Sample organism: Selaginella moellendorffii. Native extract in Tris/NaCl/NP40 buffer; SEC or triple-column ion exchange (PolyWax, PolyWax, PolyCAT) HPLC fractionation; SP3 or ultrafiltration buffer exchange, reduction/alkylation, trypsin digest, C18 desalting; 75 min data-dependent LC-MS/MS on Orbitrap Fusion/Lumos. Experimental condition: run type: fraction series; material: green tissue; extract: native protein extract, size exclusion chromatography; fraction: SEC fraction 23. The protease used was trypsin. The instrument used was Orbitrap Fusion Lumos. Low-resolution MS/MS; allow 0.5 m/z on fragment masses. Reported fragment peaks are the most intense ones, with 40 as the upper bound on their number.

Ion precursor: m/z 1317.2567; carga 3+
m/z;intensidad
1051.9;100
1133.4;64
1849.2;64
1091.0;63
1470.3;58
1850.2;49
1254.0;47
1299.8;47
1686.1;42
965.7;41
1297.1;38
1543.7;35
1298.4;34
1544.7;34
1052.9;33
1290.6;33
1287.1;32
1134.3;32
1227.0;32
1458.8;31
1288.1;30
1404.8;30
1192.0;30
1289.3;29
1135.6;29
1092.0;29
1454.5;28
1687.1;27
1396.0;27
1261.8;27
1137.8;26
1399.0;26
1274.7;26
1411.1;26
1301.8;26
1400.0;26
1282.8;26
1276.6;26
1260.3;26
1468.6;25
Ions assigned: 965.7 y9; 1051.9 y20^2; 1133.4 y21^2; 1135.6 y11; 1276.6 y24^2; 1399.0 b13; 1400.0 b13 M+1; 1686.1 b16; 1849.2 b17; 1850.2 b17 M+1
Best match: YLGPFSGESPSYLTGEYPGDYGW[Trp->Kynurenin]DTAGLSADPETFAK
Est. probability: 35%
Could also be: -